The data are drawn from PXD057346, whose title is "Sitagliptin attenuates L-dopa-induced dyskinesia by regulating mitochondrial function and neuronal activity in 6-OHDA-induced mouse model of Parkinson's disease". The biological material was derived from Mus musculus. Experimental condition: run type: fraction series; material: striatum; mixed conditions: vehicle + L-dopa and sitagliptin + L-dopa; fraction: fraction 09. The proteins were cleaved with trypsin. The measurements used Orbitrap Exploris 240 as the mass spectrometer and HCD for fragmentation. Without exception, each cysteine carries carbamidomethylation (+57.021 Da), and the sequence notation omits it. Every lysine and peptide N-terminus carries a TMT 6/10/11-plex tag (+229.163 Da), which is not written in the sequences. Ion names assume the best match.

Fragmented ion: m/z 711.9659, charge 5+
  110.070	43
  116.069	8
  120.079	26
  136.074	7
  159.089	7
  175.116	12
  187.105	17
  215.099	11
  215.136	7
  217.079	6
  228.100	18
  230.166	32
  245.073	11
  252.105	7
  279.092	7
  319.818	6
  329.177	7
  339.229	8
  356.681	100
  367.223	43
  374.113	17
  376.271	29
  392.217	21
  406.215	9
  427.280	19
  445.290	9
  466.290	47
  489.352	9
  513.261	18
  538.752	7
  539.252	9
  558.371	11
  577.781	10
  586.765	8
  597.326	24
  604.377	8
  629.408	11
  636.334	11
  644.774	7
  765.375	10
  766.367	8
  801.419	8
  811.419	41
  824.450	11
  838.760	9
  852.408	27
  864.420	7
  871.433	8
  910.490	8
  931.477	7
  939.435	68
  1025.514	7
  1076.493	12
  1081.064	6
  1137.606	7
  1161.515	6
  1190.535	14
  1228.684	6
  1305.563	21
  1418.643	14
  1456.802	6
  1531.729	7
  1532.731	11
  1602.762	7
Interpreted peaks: y1 = 175.12, y5 = 636.33, y6 = 765.38, y7 = 852.41, y8 = 939.44, y9 = 1076.49, y9^2 = 538.75, y10 = 1190.54, y11 = 1305.56, y12 = 1418.64, y13 = 1531.73, y13^2 = 766.37, y14 = 1602.76, y19^3 = 801.42, b1 = 367.22, b2 = 466.29, b3 = 597.33, b4^2 = 356.68, b5 = 811.42, b5^2 = 406.22, b6 = 910.49, b7 = 1025.51, b7^2 = 513.26, b8^2 = 577.78, y10-H2O^2 = 586.77, y11-NH3^2 = 644.77, a1 = 339.23, int DV-CO = 187.11, int DV = 215.10, int SE = 217.08, int DE = 245.07, int NH = 252.11, int DEE = 374.11, int SK-H2O = 427.28, int SK = 445.29, int LSK = 558.37, int SKLA = 629.41, imm(H) = 110.07, imm(F) = 120.08, intact tag = 230.17, y9^2 13C = 539.25, y13 13C = 1532.73
Rank 1: HVMDVVDEELSKLALLDNHSSEFNVTR [0.99]
Modifications: only the fixed ones | Calculated mass: 3554.8445 Da | Mass error: -14.4 ppm | Cleavages seen: 19 of 26 | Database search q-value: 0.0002 | Protein's organism: Mus musculus | Neutral mass: 3554.793 Da | Stretches of unproven order: E9-L13, F23-T26